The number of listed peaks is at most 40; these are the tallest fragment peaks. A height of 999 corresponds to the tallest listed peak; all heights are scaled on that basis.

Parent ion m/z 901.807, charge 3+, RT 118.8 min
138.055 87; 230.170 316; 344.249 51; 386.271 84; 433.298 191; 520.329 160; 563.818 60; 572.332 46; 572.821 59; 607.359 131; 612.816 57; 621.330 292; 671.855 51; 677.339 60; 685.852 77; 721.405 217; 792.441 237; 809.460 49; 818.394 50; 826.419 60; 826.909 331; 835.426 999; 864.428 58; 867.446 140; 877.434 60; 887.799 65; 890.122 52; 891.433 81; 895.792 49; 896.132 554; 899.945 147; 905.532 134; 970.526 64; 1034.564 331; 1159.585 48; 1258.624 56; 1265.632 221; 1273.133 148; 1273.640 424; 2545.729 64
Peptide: [+229.1629]-RQAQQERDELADEIANSSGK[+229.1629]
Certainty: very strong
Mods: a TMT 6/10/11-plex tag on the N-terminus and a TMT 6/10/11-plex tag on K20 | Molecular formula: C105[13C]8H189N33[15N]2O41 | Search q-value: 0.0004 | Protein: Myosin-9 (MYH9, P35579) | Protein's organism: Homo sapiens
Fragment matches:
  230.170 intact tag
  386.271 b1
  433.298 y2
  520.329 y3
  563.818 b7++
  607.359 y4
  612.816 b8-NH3++
  621.330 b8++
  677.339 b9-NH3++
  685.852 b9++
  721.405 y5
  792.441 y6
  826.419 b12-H2O++
  826.909 b12-NH3++
  835.426 b12++
  867.446 y14++
  891.433 b13-NH3++
  896.132 parent-NH3+++
  899.945 b13++
  905.532 y7
  970.526 b6
  1034.564 y8
  1159.585 y19++

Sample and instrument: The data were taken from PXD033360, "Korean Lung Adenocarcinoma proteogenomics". This one is from Homo sapiens. Conditions of this sample: material: lung tissue; clinical group: never-smoker lung adenocarcinoma without EGFR or ALK alteration; extract: tryptic peptides, high-pH reversed-phase fraction, global proteome; fraction: 16. Digestion protease: trypsin. Instrument: Q Exactive (fragmentation by HCD).